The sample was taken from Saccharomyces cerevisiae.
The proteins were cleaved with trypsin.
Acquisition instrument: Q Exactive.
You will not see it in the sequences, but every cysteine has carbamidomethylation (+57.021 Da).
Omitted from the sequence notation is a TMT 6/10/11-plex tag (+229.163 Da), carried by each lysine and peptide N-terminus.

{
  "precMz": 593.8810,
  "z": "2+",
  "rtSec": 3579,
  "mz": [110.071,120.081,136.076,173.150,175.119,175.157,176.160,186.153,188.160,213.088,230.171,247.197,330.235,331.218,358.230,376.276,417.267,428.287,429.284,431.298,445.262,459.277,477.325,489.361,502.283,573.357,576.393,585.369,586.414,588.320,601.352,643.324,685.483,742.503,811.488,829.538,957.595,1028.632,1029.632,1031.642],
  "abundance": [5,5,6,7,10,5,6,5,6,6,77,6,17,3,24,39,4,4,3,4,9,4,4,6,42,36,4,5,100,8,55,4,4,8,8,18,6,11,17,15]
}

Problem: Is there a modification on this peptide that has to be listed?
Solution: No.

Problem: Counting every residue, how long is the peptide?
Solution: It has 7 residues.

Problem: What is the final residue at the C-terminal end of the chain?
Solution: The residue is lysine (K).

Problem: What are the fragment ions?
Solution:
| m/z | ion |
|---|---|
| 376.276 | y1 +K |
| 489.361 | y2 +L |
| 586.414 | y3 +P |
| 685.483 | y4 +V |
| 742.503 | y5 +G |
| 829.538 | y6 +S |
| 358.230 | b1 +Q |
| 445.262 | b2 +S |
| 502.283 | b3 +G |
| 601.352 | b4 +V |
| 811.488 | b6 +PL |
| 330.235 | a1 |
| 417.267 | a2 |
| 573.357 | a4 |
| 585.369 | p-NH3²⁺ |
| 230.171 | tag ion |

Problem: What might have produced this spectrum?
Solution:
1) QSGVPLK, 0.99

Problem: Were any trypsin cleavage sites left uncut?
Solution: Zero.

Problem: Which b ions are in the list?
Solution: b1, b2, b3, b4 and b6.